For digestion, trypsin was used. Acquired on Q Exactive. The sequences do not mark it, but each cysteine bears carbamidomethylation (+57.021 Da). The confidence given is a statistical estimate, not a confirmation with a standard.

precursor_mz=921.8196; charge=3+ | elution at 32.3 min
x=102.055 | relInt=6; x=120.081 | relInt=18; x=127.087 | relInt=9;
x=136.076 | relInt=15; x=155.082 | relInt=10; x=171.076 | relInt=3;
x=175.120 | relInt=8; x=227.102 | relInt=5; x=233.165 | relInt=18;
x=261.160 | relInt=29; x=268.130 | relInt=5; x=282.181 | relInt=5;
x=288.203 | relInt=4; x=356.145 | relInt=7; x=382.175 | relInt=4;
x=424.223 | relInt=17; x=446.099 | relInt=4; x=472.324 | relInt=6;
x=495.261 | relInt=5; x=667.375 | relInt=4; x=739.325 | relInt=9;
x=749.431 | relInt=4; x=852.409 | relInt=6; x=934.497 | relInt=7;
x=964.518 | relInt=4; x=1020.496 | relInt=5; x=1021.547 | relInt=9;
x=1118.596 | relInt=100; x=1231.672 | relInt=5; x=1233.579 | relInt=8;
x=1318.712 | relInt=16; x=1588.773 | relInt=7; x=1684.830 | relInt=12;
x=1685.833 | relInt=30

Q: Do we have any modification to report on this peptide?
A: Nope.

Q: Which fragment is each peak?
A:
- 1118.596: y10
- 261.160: b2
- 233.165: a2
- 120.081: immonium F
- 424.223: b3
- 1318.712: y12
- 136.076: immonium Y
- 155.082: internal GP
- 1021.547: y9
- 127.087: internal GP-CO
- 1233.579: b12
- 175.120: y1
- 356.145: internal PEE
- 934.497: y17-H2O²⁺
- 472.324: y4
- 102.055: immonium E
- 227.102: internal PE
- 495.261: b4
- 1231.672: y11
- 288.203: y2
- 749.431: y6
- 382.175: internal FYA
- 964.518: y8

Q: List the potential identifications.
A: LFYAPTAGGPEELVSLPGNTNYAILR
Assignment confidence: near certain, 99%

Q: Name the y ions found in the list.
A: y1, y2, y4, y6, y8, y9, y10, y11 and y12.

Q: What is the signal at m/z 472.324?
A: m/z 472.324 is assigned as y4, that is, the last 4 residues (AILR), charge 1+.

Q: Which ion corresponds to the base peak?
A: m/z: 1118.596 | Ion: y10 | Description: the last 10 residues (PGNTNYAILR), charge 1+